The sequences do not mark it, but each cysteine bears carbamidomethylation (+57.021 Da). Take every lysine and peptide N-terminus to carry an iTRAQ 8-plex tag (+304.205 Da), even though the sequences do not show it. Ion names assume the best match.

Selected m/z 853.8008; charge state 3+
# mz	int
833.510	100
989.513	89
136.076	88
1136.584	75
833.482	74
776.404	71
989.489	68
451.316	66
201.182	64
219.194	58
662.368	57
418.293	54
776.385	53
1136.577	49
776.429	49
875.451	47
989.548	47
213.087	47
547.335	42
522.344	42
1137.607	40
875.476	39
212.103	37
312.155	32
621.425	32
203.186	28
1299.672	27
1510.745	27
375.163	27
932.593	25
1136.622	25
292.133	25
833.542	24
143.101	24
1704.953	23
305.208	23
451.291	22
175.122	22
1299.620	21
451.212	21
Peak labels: [(451.316, "y1"), (621.425, "y3"), (833.510, "y5"), (418.293, "b1"), (547.335, "b2"), (662.368, "b3"), (776.404, "b4"), (875.476, "b5"), (989.513, "b6"), (1136.584, "b7"), (1299.672, "b8"), (1510.745, "b10-H2O"), (213.087, "internal PD"), (312.155, "internal VPD"), (136.076, "imm Y")]
Candidate peptides:
  LEDNVNFYQTVVPDVAK, secure
Monoisotopic mass: 2558.3842 Da
Mass error: -1.4 ppm
Matched intensity: 47%
Bonds covered: 11 of 16
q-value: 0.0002
Measured neutral mass: 2558.381 Da
Residues whose order the peaks leave open: Q9-V12, P13-D14, V15-A16

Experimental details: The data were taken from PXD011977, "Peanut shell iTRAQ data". Sample organism: Arachis hypogaea. The sample: run type: fraction series; material: shell; extract: high-pH reversed-phase peptide fraction; itraq channels: mixed treatment conditions. The protease used was trypsin. The mass spectrometer used for acquisition was TripleTOF 5600.